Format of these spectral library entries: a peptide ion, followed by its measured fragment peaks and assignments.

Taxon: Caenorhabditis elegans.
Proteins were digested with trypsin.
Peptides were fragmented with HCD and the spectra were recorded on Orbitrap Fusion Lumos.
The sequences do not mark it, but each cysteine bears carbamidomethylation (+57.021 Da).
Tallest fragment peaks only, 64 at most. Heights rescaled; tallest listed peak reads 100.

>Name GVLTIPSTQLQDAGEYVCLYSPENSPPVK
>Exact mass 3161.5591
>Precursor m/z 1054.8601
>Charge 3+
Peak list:
- (129.102, 8) "a(2)"
- (130.086, 5) "y(1)-NH3"
- (136.076, 15) "Imm-Y"
- (147.113, 6) "y(1)"
- (157.098, 7) "b(2)"
- (178.246, 7)
- (197.129, 7) "int. PV"
- (202.083, 7) "int. NS"
- (215.139, 9) "int. LT"
- (225.159, 7)
- (240.134, 5)
- (246.127, 9) "int. CL-CO"
- (263.139, 5) "int. YV"
- (270.111, 5)
- (270.183, 15) "b(3)"
- (274.123, 9) "int. CL"
- (276.168, 26)
- (294.184, 8) "int. PPV"
- (312.191, 8) "int. TIP"
- (343.236, 16) "y(3)"
- (353.221, 73) "b(4)-H2O"
- (371.231, 23) "b(4)"
- (414.203, 12) "int. PSTQ"
- (438.312, 6)
- (440.290, 100) "y(4)"
- (456.318, 7) "a(5)"
- (459.156, 6)
- (466.306, 40) "b(5)-H2O"
- (484.312, 11) "b(5)"
- (527.317, 12) "y(5)"
- (641.369, 9) "y(6)"
- (655.343, 13) "int. PSTQLQ"
- (770.380, 17)
- (824.388, 5)
- (841.404, 9)
- (867.462, 75) "y(8)"
- (876.492, 8)
- (898.425, 5)
- (905.378, 6)
- (954.493, 70) "y(9)"
- (956.460, 5)
- (992.425, 7)
- (1009.460, 6)
- (1010.445, 7)
- (1027.473, 27)
- (1037.481, 6)
- (1041.948, 8)
- (1046.488, 5)
- (1056.594, 10)
- (1099.547, 6) "y(10)-H2O"
- (1117.558, 58) "y(10)"
- (1137.603, 5)
- (1190.545, 17)
- (1230.643, 16) "y(11)"
- (1233.548, 5)
- (1253.048, 9)
- (1289.609, 10)
- (1358.646, 6)
- (1373.653, 6) "y(12)-NH3"
- (1390.673, 41) "y(12)"
- (1412.754, 5)
- (1489.742, 11) "y(13)"
- (1492.806, 5)
- (1511.785, 8)
Chance of being right: 99%

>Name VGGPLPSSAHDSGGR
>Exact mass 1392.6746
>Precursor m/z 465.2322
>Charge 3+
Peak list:
- (127.086, 5) "int. GP-CO"
- (129.102, 4) "a(2)"
- (147.112, 3)
- (155.081, 11) "int. GP"
- (157.097, 7) "b(2)"
- (178.242, 1)
- (183.149, 14) "int. PL-CO"
- (185.092, 4) "int. PS"
- (211.144, 4) "int. PL"
- (212.081, 1)
- (212.103, 26) "int. GGP"
- (214.118, 4) "b(3)"
- (225.159, 1)
- (240.171, 2)
- (246.183, 2)
- (254.114, 3) "int. PSS-H2O"
- (268.167, 2) "int. GPL"
- (272.126, 2) "int. PSS"
- (297.193, 16)
- (314.644, 5) "y(6)^2"
- (324.150, 2)
- (325.190, 3) "int. GGPL"
- (343.161, 3) "int. PSSA"
- (376.195, 15) "y(4)"
- (384.674, 3) "y(8)-H2O^2"
- (393.679, 7) "y(8)^2"
- (394.190, 1)
- (396.261, 2)
- (419.182, 1)
- (428.190, 3) "y(9)-H2O^2"
- (437.195, 16) "y(9)^2"
- (442.187, 2)
- (452.226, 1)
- (456.265, 2)
- (467.710, 2)
- (476.717, 8) "y(10)-H2O^2"
- (480.223, 3) "int. PSSAH"
- (483.395, 1)
- (485.722, 100) "y(10)^2"
- (491.223, 11) "y(5)"
- (499.262, 2)
- (542.265, 8) "y(11)^2"
- (585.305, 1)
- (590.784, 2)
- (595.248, 3) "int. PSSAHD"
- (612.347, 3)
- (619.299, 3) "y(13)^2"
- (628.282, 13) "y(6)"
- (647.814, 5) "y(14)^2"
- (683.386, 5)
- (688.362, 5)
- (699.320, 9) "y(7)"
- (754.454, 3)
- (782.452, 2)
- (783.469, 2)
- (786.352, 13) "y(8)"
- (801.450, 3)
- (873.384, 15) "y(9)"
- (883.369, 2)
- (952.419, 3) "y(10)-H2O"
- (953.410, 4) "y(10)-NH3"
- (970.437, 75) "y(10)"
- (1083.524, 4) "y(11)"
- (1242.185, 1)
Chance of being right: 99%